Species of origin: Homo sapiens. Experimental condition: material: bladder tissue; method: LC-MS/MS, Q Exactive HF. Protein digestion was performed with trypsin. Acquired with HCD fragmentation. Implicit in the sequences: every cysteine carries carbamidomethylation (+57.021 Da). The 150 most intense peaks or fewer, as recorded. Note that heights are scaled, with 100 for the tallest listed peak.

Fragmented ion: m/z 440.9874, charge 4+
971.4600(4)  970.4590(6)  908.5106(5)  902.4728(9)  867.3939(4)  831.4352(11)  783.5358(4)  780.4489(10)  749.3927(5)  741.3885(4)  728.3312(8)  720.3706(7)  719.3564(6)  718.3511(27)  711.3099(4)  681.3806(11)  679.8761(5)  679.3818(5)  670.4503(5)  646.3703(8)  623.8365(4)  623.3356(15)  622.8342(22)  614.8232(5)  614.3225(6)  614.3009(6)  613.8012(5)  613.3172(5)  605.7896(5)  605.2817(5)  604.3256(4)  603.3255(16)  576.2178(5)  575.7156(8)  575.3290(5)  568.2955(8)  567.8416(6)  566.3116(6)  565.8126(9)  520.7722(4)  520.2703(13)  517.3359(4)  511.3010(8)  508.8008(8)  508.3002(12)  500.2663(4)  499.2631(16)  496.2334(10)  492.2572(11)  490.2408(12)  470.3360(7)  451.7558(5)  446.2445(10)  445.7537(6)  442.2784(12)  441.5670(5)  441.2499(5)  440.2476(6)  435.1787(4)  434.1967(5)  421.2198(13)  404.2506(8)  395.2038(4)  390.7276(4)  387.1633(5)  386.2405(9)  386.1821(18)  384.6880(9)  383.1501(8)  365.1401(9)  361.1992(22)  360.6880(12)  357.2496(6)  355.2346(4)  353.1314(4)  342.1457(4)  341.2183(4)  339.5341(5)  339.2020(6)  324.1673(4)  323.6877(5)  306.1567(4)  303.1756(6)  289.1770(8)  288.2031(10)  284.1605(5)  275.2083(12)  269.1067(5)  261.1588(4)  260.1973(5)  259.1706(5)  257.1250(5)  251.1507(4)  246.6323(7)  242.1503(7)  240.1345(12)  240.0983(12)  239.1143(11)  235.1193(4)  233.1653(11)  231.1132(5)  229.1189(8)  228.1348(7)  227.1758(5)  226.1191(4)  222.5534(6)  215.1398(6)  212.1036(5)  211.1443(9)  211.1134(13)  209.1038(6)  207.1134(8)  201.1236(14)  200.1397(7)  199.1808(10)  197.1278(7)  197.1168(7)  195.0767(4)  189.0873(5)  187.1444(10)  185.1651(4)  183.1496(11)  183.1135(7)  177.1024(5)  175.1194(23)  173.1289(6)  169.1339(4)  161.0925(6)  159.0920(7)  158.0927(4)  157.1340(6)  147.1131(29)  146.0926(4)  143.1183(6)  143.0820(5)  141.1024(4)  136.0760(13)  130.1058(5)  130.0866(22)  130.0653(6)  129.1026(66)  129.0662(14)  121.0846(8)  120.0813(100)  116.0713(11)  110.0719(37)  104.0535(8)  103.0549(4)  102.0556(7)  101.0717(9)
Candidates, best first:
1) QQFLNDLRNDIEKK (0.99)
Monoisotopic mass: 1759.9217 Da
Neutral mass: 1759.920 Da
Order not shown by the fragments: R8-D10
Labelled peaks: immonium F = 120.0813, y1-H2O+ = 129.1026, y1+ = 147.1131, y10++ = 622.8342, y1-NH3+ = 130.0866, b3-H2O+ = 386.1821, b4-H2O+ = 499.2631, y10++ M+1 = 623.3356, y8++ = 508.3002, y2+ = 275.2083, b2-NH3+ = 240.0983, b2-H2O+ = 239.1143, a1+ = 101.0717, y9++ = 565.8126, y3-H2O+ = 386.2405, immonium F M+1 = 121.0846, b6-H2O+ = 728.3312, y3+ = 404.2506, y8++ M+1 = 508.8008, immonium E = 102.0556, y9++ M+1 = 566.3116, y8+++ = 339.2020, y10-NH3++ = 614.3225, b10-H2O++ M+1 = 614.3009, y8+++ M+1 = 339.5341, y1-H2O+ M+1 = 130.1058, y7++ = 451.7558, y10-NH3++ M+1 = 614.8232, b2+ = 257.1250, y11++ = 679.3818, y4++ = 259.1706, b3-NH3+ = 387.1633, b10-H2O++ = 613.8012, b4-H2O+ M+1 = 500.2663, y10++ M+2 = 623.8365, y4+ = 517.3359
Probable co-eluting peptide: PSVHALDLEWR (3+, m/z 441.57): y1+ = 175.1194, b3+ = 284.1605, y2+ = 361.1992, b4+ = 421.2198, y3+ = 490.2408, b5+ = 492.2572, y4+ = 603.3255, y5+ = 718.3511, b7+ = 720.3706, y6+ = 831.4352, y7+ = 902.4728